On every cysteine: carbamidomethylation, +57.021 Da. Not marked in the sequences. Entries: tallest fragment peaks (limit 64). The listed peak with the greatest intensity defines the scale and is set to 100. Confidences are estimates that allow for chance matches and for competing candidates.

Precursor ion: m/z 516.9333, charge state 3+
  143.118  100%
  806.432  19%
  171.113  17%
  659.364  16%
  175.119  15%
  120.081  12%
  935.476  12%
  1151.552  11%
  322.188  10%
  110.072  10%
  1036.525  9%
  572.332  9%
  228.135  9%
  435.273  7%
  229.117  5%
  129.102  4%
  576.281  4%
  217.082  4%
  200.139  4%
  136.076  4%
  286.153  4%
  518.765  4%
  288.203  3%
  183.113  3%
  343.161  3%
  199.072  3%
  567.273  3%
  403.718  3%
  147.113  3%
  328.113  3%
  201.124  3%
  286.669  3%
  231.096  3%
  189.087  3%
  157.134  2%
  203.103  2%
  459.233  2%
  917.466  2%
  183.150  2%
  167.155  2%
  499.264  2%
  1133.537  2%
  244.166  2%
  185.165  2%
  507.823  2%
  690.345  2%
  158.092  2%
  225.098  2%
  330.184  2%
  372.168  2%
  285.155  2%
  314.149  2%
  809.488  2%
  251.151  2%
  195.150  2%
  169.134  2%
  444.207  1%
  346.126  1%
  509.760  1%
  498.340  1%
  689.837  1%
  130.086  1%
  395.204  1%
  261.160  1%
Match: GIGGLDTEFSHIFR
Estimated confidence: 0.99
Lower-ranked matches: none
Molecular formula: C70H105N19O21
Share of listed intensity explained: 87%
Protein's organism: Caenorhabditis elegans
Peak labels: a_2 = 143.12, y_6 = 806.43, b_2 = 171.11, y_5 = 659.36, y_1 = 175.12, immonium F = 120.08, y_7 = 935.48, y_9 = 1151.55, y_2 = 322.19, immonium H = 110.07, y_8 = 1036.53, y_4 = 572.33, b_3 = 228.14, y_3 = 435.27, internal-LD = 229.12, y_9 2+ = 576.28, internal-DT = 217.08, a_3 = 200.14, y_8 2+ = 518.77, internal-GGLD = 343.16, internal-DT-H2O = 199.07, y_9-H2O 2+ = 567.27, y_6 2+ = 403.72, internal-DTE-H2O = 328.11, internal-LD-CO = 201.12, y_4 2+ = 286.67, internal-TE = 231.10, internal-DT-CO = 189.09, internal-TE-CO = 203.10, y_7-H2O 2+ = 459.23, y_7-H2O = 917.47, y_9-H2O = 1133.54, y_12 2+ isotope = 690.35, y_1-NH3 = 158.09, internal-SH = 225.10, y_5 2+ = 330.18, internal-FSH = 372.17, b_4 = 285.16, internal-HI = 251.15, internal-DTE = 346.13, y_8-H2O 2+ = 509.76, y_12 2+ = 689.84, y_6-NH3 2+ = 395.20, internal-IF = 261.16

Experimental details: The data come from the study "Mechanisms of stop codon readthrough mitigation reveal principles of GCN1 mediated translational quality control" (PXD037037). Species listed for the study: Caenorhabditis elegans and Homo sapiens. Peptides were produced with trypsin as the protease. The measurements used Q Exactive HF as the mass spectrometer and HCD for fragmentation.